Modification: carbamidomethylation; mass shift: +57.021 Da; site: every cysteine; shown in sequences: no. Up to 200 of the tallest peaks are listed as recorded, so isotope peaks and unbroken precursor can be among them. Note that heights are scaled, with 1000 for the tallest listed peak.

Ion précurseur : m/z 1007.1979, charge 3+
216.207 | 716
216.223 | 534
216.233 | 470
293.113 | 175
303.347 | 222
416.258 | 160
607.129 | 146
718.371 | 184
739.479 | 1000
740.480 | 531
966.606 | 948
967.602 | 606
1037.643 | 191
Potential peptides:
#1 YELQAIAGDLPLM[Oxidation]YEASTAGGIPIIGALR (prob. 60%)
Neutral mass: 3018.572 Da
Identified fragments: y4 = 416.26, y7 = 739.48, y10 = 966.61, y11 = 1037.64, b2 = 293.11, b6 = 718.37, y7 isotope = 740.48, y10 isotope = 967.60

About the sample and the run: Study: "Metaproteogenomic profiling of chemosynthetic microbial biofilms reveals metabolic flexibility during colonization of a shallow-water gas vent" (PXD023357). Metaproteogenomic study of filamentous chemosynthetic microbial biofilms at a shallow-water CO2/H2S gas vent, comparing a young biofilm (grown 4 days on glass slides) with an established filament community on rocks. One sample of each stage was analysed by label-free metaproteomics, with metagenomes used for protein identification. Recorded for this sample: organism: microbial mat metagenome (Epsilon- and Gammaproteobacteria); material: filamentous microbial biofilm; setting: shallow-water marine gas vent, about 3 m depth; extract: total protein, Laemmli buffer and urea, in-gel trypsin digest; method: label-free nanoLC-MS/MS, C18, Q Exactive HF, data-dependent acquisition. Digested with trypsin.